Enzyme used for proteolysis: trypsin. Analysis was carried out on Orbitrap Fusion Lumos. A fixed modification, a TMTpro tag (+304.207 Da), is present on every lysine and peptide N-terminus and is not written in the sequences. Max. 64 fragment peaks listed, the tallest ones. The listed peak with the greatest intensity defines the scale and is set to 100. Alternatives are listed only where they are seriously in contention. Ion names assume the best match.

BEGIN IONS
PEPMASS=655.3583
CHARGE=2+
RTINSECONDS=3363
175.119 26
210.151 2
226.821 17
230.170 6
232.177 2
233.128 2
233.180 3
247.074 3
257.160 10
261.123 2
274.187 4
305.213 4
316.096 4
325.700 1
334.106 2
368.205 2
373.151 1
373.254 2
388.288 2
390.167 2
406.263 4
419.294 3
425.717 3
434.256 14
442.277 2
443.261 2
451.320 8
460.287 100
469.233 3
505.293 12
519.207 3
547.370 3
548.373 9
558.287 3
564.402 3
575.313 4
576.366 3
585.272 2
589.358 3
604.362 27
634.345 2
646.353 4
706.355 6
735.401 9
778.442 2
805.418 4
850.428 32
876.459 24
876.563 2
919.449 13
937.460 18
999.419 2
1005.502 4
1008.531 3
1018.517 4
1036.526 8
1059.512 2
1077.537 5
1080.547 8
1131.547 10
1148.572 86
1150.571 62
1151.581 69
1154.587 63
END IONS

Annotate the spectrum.
175.119 (y1); 274.187 (y2); 373.254 (y3); 460.287 (y4); 575.313 (y5); 706.355 (y6); 805.418 (y7); 876.459 (y8); 434.256 (b1); 505.293 (b2); 604.362 (b3); 735.401 (b4); 850.428 (b5); 937.460 (b6); 1036.526 (b7); 257.160 (y2-NH3); 442.277 (y4-H2O); 443.261 (y4-NH3); 558.287 (y5-NH3); 919.449 (b6-H2O); 1018.517 (b7-H2O); 406.263 (a1); 576.366 (a3); 1008.531 (a7); 646.353 (parent-H2O++); 247.074 (internal MD); 316.096 (internal MDS-H2O); 334.106 (internal MDS); 305.213 (tag ion)

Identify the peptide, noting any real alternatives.
EAVMDSVVR - 99%

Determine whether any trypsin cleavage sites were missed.
Missed cleavages: none.